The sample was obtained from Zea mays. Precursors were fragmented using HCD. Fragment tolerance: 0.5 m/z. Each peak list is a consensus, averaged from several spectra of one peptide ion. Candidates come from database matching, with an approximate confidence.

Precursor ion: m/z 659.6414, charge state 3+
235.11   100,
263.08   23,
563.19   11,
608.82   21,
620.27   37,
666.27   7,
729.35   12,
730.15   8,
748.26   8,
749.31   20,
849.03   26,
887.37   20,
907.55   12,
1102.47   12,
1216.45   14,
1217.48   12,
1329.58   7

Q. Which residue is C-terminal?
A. Arginine, written R.

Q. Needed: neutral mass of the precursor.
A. Using (m/z − 1.00728) × 3, the mass is 1975.902 Da.

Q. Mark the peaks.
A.
235.11,a2
263.08,b2
563.19,y5
608.82,y11(2+)
620.27,y6
729.35,y13(2+)
748.26,b13-17(2+)
749.31,y7
849.03,y15-18(2+)
907.55,y16(2+)
1102.47,y10
1216.45,y11
1217.48,y11+i
1329.58,y12

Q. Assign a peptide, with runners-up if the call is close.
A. YVEQQLNTDHEGPFGSR, 99%

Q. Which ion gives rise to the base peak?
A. m/z 235.11: a2, the first 2 residues (YV), charge 1+, minus CO.

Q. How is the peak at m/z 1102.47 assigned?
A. Ion y10 is the peak at m/z 1102.47: the last 10 residues (TDHEGPFGSR), charge 1+.